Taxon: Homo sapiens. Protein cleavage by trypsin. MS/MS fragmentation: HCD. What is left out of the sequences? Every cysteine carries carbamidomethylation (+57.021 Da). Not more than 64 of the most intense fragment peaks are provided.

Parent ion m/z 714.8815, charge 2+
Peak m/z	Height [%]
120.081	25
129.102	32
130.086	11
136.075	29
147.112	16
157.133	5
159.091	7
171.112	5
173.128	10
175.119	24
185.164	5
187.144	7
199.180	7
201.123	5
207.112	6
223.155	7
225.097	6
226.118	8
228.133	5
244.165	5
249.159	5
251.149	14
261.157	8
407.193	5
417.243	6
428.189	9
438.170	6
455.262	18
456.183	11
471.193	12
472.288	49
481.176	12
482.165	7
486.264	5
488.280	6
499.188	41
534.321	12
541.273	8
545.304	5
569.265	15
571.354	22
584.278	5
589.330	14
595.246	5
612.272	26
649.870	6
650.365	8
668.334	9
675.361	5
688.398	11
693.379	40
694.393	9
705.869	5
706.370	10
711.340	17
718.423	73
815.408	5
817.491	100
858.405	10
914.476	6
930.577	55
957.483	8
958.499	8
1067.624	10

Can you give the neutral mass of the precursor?
In daltons, 1427.748, from (m/z − 1.00728) × 2.

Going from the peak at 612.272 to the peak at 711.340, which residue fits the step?
The gap equals 99.068 and corresponds to valine (V), which has a residue mass of 99.068.

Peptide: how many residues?
Residues: 13.

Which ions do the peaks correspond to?
817.49: y7; 718.42: y6; 930.58: y8; 472.29: y4; 499.19: b5; 612.27: b6; 120.08: immonium F; 175.12: y1; 571.35: y5; 455.26: y4-NH3; 711.34: b7; 251.15: HL internal; 481.18: b5-H2O; 471.19: a5; 534.32: y9^2; 1067.62: y9; 858.41: b8; 706.37: p-NH3^2; 173.13: SL-CO internal; 957.48: b9; 223.16: HL-CO internal; 225.10: SH internal; 584.28: a6; 201.12: SL internal

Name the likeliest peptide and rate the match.
1. [+43.0058]-SSGSHLVFVPSLR (confidence 99%)

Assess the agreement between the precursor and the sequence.
The computed m/z is 714.8833; the error is therefore -2.6 ppm.